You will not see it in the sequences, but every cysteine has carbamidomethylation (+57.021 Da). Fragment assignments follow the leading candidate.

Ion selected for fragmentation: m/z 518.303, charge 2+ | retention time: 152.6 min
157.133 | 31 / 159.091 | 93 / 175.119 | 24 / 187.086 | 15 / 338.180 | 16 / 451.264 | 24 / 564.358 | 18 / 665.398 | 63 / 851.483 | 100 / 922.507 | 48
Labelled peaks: 175.119 [y1] | 338.180 [y2] | 451.264 [y3] | 564.358 [y4] | 665.398 [y5] | 851.483 [y6] | 922.507 [y7] | 157.133 [a2] | 159.091 [immonium W]
Likeliest peptide: IAWTLLYR, 0.99
Mods: none; Calculated mass: 1034.5913 Da; Backbone bonds with an ion: 7 of 7; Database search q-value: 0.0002; Precursor neutral mass: 1034.591 Da

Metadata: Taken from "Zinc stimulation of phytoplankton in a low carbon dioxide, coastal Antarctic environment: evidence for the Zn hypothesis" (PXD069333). Sample details: organism: marine phytoplankton community (marine metagenome); material: seawater particulate biomass on GFF filter; setting: coastal Antarctic surface ocean, shipboard incubation. The protease used was trypsin. Tandem mass spectra were obtained on Orbitrap Fusion.